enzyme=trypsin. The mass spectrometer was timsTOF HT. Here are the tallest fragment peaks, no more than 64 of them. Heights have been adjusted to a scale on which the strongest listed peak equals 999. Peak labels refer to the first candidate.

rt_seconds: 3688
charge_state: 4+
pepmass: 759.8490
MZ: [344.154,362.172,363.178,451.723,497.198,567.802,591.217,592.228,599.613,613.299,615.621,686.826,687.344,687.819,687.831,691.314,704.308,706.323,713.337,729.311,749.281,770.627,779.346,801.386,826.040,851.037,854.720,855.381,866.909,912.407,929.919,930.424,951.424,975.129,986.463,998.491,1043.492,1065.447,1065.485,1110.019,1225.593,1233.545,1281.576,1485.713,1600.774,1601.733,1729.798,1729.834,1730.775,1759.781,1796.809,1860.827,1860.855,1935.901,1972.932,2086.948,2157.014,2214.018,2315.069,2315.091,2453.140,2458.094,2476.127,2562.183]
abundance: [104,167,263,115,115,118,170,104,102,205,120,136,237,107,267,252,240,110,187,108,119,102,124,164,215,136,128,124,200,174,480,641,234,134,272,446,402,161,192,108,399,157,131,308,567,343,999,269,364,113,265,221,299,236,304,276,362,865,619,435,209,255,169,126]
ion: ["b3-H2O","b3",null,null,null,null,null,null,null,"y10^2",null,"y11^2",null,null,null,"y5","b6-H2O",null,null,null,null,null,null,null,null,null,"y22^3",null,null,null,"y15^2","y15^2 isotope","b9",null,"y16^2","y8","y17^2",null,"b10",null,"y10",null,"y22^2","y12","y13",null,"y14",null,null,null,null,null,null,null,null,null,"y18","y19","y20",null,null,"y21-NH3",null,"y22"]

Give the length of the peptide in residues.
Its length is 26 residues.

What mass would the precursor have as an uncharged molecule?
The neutral mass is 3035.367 Da, from (m/z − 1.00728) × 4.

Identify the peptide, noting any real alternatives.
VDFISC[Carbamidomethyl]TGANLEEDLM[Oxidation]NLVAHSHYER
Confidence: 99%

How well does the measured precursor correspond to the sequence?
We calculate m/z 759.8511, so the error is -2.8 ppm.

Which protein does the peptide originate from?
Deoxyhypusine synthase (D1632_16825, A0A3M7L6Z5), residues 64 to 89; number of other genes with the same peptide: 1.

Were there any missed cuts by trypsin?
Missed sites: 0.

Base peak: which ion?
The peak at m/z 1729.798 is the ion y14, which here means the last 14 residues (EDLMNLVAHSHYER), charge 1+.